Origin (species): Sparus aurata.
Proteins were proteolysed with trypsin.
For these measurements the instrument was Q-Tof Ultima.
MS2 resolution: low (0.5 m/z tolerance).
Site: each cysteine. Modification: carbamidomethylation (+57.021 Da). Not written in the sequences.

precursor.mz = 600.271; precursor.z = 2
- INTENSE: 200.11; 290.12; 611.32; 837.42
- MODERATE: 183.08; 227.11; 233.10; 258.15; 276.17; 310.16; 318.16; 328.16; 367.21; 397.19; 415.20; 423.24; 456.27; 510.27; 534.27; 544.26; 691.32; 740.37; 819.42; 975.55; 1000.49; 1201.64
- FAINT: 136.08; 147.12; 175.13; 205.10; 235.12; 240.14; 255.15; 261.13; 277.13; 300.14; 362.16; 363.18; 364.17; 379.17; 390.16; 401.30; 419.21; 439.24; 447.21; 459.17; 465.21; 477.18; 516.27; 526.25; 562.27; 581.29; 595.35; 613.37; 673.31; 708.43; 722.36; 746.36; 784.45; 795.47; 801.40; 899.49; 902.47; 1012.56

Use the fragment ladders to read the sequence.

With m/z 600.271 and charge 2+, the precursor has a neutral mass of 1198.527 Da.

For the y series, read from the C-terminus and start from water plus a proton (19.018):
y1 147.12: +128.10 = K/Q
y2 276.17: +129.05 = E
y3 423.24: +147.07 = F
y4 510.27: +87.03 = S
y5 611.32: +101.05 = T
y6 740.37: +129.05 = E
y7 837.42: +97.05 = P
y8 1000.49: +163.07 = Y
MH+ minus the last y ion: 199.04 = a gap, perhaps A + K/Q

The b series is read from the N-terminus and starts from a proton (1.007):
b2 200.11: +199.10 = a gap, perhaps A + K/Q
b3 363.18: +163.07 = Y

These steps get as far as [gap 199.10]YPETSFE(K/Q), leaving the gaps open.

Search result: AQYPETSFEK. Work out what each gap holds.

AQ accounts for the 199.10 gap (calc. 199.096).
The whole peptide comes to 1198.551 Da, against 1198.527 measured.

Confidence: 99%
Peaks accounted for: 136.08 = immonium Y; 147.12 = y1; 183.08 = b2-NH3; 200.11 = b2; 258.15 = y2-H2O; 276.17 = y2; 363.18 = b3; 419.21 = y7++; 423.24 = y3; 510.27 = y4; 611.32 = y5; 673.31 = b6-NH3; 722.36 = y6-H2O; 740.37 = y6; 819.42 = y7-H2O; 837.42 = y7; 1000.49 = y8